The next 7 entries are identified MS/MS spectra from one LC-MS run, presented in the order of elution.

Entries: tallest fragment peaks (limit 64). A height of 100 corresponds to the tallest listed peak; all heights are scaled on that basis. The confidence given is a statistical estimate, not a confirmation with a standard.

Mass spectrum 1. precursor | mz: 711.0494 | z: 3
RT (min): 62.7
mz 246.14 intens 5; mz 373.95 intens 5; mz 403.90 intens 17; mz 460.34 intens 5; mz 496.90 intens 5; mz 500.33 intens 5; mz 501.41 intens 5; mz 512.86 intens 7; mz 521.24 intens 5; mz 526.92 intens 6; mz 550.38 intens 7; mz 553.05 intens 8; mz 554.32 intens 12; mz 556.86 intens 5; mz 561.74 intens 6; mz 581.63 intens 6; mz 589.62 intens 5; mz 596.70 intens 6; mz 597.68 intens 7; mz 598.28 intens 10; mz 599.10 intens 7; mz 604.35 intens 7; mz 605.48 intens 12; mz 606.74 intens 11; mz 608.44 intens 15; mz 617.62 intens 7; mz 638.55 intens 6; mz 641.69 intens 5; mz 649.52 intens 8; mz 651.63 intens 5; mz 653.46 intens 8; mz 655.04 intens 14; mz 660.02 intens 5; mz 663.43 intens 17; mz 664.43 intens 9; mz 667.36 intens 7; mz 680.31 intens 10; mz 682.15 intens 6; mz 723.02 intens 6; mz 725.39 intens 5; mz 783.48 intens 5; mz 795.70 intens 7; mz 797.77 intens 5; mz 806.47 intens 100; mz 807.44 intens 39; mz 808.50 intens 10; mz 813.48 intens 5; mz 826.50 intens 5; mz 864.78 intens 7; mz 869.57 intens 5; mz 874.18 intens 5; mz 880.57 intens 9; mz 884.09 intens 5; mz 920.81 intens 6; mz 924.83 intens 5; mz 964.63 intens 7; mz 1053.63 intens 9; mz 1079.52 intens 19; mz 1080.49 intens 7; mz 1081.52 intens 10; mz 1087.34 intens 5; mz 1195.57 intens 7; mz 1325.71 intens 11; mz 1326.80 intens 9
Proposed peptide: VKQENLNLIC[+57.0215]IPTSFQAR, probability 99%
Identified fragments:
246.14 → y2 +AR
521.24 → y4 +FQ
608.44 → y5 +S
806.47 → y7 +PT
403.90 → y7²⁺
460.34 → y8²⁺ +I
1079.52 → y9 +C[+57.0215]
653.46 → y11²⁺ +LI
826.50 → b7
526.92 → b9²⁺ +LI
606.74 → b10²⁺ +C[+57.0215]
1325.71 → b11 +I
663.43 → b11²⁺
598.28 → b10-NH3²⁺ or b10-H2O²⁺
807.44 → y7 13C
1080.49 → y9 13C
1326.80 → b11 13C

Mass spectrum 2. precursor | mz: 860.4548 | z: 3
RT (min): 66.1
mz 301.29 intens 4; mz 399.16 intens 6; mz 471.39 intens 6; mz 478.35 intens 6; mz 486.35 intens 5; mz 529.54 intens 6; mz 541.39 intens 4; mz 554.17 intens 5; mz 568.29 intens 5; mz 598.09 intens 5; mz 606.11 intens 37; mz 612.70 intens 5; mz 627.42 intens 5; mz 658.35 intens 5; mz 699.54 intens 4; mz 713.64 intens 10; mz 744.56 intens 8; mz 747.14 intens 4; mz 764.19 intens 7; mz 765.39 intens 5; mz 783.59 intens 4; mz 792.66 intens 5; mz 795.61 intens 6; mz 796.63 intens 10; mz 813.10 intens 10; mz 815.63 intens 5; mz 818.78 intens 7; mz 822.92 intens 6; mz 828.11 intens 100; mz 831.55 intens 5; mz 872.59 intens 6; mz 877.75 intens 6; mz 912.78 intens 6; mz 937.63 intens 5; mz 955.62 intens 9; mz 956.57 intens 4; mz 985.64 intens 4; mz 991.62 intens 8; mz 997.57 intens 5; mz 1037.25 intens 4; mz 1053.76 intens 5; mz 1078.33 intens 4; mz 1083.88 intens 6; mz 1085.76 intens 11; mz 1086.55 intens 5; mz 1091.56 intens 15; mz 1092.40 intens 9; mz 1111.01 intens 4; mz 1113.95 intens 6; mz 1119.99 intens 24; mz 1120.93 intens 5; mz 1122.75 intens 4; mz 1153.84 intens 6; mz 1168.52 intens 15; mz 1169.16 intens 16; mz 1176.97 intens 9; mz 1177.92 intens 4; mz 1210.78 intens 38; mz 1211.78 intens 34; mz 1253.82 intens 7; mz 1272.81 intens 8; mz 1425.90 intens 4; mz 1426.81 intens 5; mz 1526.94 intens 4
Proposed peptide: VSGAPRSAAQKTGIPIVPSSSYSYR, probability 85% / none of these, probability 15%
Identified fragments:
1425.90 → y13
713.64 → y13²⁺
1526.94 → y14 +T
764.19 → y14²⁺
828.11 → y15²⁺ +K
1168.52 → y22²⁺
568.29 → b6
1053.76 → b11
606.11 → b13²⁺ +TG
1078.33 → b22²⁺
658.35 → y5-NH3
796.63 → b24-H2O³⁺

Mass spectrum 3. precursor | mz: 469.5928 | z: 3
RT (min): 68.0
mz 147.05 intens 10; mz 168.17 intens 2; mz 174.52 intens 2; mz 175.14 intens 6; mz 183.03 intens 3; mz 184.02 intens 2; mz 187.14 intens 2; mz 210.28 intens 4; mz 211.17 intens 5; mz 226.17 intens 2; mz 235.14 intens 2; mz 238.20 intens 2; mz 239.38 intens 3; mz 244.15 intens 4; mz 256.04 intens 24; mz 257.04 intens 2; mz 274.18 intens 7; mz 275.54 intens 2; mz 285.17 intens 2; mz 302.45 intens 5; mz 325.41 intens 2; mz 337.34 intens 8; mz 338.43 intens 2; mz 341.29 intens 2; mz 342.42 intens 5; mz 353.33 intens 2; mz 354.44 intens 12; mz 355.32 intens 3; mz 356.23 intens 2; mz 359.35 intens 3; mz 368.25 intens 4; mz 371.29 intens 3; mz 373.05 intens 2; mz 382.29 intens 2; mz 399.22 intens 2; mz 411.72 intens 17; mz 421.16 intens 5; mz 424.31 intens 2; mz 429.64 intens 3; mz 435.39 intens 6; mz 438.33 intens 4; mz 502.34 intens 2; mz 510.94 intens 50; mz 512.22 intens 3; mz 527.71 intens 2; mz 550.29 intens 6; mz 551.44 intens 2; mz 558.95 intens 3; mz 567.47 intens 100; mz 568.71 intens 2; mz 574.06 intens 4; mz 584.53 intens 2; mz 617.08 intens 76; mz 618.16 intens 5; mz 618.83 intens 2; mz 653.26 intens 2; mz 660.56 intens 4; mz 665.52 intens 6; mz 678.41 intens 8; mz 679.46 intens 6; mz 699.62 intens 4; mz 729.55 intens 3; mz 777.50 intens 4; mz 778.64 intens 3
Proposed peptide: SSVLDKVQDFLR, probability 99%
Identified fragments:
435.39 → y3 +FLR
550.29 → y4 +D
678.41 → y5 +Q
777.50 → y6 +V
510.94 → y8²⁺ +DK
567.47 → y9²⁺ +L
411.72 → y10³⁺ +V
274.18 → b3 +SSV
729.55 → b7
256.04 → b3-H2O
147.05 → a2
617.08 → y10²⁺ or b11²⁺
551.44 → y4 13C

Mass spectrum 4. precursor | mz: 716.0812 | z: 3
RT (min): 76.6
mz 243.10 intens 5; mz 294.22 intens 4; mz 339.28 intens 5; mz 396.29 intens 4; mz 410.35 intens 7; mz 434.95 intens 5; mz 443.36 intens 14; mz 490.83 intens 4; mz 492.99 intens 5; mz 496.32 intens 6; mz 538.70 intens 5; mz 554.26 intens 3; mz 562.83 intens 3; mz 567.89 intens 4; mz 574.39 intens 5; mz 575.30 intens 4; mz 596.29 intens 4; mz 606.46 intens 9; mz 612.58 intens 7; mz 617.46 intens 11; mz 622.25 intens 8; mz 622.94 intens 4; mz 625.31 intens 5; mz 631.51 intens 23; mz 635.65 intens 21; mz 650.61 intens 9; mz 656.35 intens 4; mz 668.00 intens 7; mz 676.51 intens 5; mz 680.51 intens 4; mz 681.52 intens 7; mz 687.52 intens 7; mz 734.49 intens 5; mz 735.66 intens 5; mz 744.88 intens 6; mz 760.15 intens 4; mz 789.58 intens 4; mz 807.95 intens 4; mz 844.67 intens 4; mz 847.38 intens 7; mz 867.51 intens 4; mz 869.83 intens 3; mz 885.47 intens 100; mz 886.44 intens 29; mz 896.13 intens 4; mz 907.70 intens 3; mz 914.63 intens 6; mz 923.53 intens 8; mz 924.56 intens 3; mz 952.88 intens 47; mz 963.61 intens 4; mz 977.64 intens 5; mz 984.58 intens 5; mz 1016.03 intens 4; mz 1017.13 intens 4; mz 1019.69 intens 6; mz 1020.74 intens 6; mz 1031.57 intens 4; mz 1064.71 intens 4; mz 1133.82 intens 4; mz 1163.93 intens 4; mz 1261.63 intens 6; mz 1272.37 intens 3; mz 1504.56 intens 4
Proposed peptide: LEPLQGPLKWVPTLGELQK, probability 90%
Identified fragments:
574.39 → y5
687.52 → y6 +L
885.47 → y8 +PT
443.36 → y8²⁺
984.58 → y9 +V
492.99 → y9²⁺
847.38 → y15²⁺
952.88 → y17²⁺ +PL
635.65 → y17³⁺
1017.13 → y18²⁺ +E
243.10 → b2 +LE
1261.63 → b11
631.51 → b11²⁺
867.51 → y8-H2O
886.44 → y8 13C

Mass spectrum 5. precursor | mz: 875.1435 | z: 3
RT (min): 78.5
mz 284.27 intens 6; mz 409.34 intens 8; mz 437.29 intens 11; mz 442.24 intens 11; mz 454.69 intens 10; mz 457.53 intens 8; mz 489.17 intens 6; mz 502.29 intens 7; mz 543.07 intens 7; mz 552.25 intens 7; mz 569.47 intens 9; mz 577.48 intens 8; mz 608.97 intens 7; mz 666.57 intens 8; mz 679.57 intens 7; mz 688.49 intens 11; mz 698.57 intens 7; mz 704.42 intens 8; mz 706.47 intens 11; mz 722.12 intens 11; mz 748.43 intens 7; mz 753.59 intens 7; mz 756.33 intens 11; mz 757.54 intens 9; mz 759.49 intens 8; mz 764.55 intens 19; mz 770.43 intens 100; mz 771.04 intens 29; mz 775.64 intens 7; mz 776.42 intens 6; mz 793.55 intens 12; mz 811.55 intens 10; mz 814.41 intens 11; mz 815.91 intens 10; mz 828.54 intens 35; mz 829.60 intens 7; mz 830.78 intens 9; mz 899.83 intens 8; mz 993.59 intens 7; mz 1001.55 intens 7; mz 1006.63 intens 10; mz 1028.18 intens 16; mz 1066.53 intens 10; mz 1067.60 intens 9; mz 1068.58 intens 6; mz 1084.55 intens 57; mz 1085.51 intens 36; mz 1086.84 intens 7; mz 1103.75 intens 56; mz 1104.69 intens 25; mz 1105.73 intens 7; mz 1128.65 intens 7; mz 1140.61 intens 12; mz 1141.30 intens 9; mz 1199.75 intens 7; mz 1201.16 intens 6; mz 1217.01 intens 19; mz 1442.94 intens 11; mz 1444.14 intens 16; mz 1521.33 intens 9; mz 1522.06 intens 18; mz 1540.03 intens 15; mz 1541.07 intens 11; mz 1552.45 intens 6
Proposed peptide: PQTDKQIC[+57.0215]IPPELPELLKQFTK, probability 90%
Identified fragments:
764.55 → y6
1006.63 → y8 +EL
1103.75 → y9 +P
1217.01 → y10 +L
608.97 → y10²⁺
1442.94 → y12 +PE
722.12 → y12²⁺
1540.03 → y13 +P
770.43 → y13²⁺
442.24 → b4
698.57 → b6 +KQ
811.55 → b7 +I
1084.55 → b9 +C[+57.0215]I
543.07 → b9²⁺
704.42 → b12²⁺ +PPE
793.55 → b7-H2O
1066.53 → b9-H2O
1085.51 → b9 13C
1104.69 → y9 13C
1541.07 → y13 13C

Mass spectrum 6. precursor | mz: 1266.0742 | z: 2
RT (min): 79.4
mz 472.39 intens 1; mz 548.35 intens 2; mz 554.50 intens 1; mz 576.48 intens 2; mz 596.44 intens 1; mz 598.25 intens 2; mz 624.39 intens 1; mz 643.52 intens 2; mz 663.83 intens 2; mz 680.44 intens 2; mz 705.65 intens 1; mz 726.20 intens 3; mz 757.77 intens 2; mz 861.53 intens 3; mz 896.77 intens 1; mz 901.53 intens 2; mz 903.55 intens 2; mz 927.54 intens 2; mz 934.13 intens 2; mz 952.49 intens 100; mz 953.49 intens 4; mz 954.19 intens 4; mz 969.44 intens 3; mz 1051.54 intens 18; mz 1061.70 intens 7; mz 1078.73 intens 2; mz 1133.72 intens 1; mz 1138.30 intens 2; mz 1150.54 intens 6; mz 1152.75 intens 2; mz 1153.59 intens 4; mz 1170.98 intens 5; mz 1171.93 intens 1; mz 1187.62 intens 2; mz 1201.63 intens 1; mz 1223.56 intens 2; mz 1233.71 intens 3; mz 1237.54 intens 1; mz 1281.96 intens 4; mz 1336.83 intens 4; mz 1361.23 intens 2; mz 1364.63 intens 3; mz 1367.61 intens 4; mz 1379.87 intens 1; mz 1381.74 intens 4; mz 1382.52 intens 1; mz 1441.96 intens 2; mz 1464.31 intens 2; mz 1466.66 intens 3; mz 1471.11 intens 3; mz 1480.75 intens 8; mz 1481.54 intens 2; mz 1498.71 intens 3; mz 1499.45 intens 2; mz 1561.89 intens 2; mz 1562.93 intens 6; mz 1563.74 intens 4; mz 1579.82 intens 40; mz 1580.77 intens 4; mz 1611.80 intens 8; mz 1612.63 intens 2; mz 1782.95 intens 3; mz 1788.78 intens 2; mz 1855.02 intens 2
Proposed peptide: VFYPELGNLGC[+57.0215]MVVPEC[+57.0215]NNYR, probability 99%
Identified fragments:
952.49 → y7
1051.54 → y8 +V
1150.54 → y9 +V
1498.71 → y12 +GC[+57.0215]M
1611.80 → y13 +L
1782.95 → y15 +GN
1061.70 → y18²⁺ +PEL
1381.74 → b12
1480.75 → b13 +V
1579.82 → b14 +V
548.35 → y4-H2O
903.55 → b8-NH3
1233.71 → b11-NH3
1364.63 → b12-NH3
1562.93 → b14-NH3
953.49 → y7 13C
1563.74 → b14-NH3 13C
1580.77 → b14 13C
1612.63 → y13 13C

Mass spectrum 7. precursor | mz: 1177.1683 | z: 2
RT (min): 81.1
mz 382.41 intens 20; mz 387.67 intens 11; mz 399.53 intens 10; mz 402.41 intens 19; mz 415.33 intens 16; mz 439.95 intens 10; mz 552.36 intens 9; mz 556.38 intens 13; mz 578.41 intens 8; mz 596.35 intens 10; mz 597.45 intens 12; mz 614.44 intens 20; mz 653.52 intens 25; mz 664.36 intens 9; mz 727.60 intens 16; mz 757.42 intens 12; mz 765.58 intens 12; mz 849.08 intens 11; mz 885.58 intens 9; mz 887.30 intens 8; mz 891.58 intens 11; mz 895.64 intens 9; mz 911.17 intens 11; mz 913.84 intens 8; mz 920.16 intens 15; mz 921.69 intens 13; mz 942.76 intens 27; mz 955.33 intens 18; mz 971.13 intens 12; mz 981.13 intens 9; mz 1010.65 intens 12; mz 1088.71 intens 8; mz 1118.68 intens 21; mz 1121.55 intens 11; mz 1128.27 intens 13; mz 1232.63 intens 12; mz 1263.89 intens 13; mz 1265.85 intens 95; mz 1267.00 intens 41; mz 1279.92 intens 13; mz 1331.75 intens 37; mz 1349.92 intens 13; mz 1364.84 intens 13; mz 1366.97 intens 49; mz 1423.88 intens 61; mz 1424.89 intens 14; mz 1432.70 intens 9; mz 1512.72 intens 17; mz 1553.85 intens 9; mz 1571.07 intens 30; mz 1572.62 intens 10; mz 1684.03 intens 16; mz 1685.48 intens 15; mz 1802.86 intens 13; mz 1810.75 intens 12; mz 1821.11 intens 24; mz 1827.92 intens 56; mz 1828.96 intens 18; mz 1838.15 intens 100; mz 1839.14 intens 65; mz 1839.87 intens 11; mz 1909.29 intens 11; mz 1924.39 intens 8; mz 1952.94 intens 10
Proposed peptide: VMTIAPGLFGTPLLNTLPDKVR, probability 99%
Identified fragments:
402.41 → y3 +KVR
614.44 → y5 +PD
727.60 → y6 +L
942.76 → y8 +NT
1265.85 → y11 +PLL
1366.97 → y12 +T
1423.88 → y13 +G
1571.07 → y14 +F
1684.03 → y15 +L
1838.15 → y17 +PG
1909.29 → y18 +A
955.33 → y18²⁺
1088.71 → b11
597.45 → y5-NH3
1349.92 → y12-NH3
1821.11 → y17-NH3
765.58 → b8-H2O
596.35 → y5-H2O or b6-NH3
1267.00 → y11 13C
1424.89 → y13 13C
1839.14 → y17 13C

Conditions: Sample from Sus scrofa domesticus. SDS protein extraction, SDS-PAGE (4-20%) cut into 20 bands, in-gel digestion, C18 zip-tip cleanup; nanoLC (PepMap C18 50 cm, 90 min gradient) on LTQ Orbitrap Velos, positive DDA top-20 CID. Recorded for this sample: strain: Pietrain; material: epididymal spermatozoa; health: mature fertile; fraction: gel band 14; extract: SDS extraction, SDS-PAGE in-gel tryptic digest. The protease used was trypsin. Mass spectrometer LTQ Orbitrap Velos, fragmentation CID. MS2 resolution: low (0.5 m/z tolerance).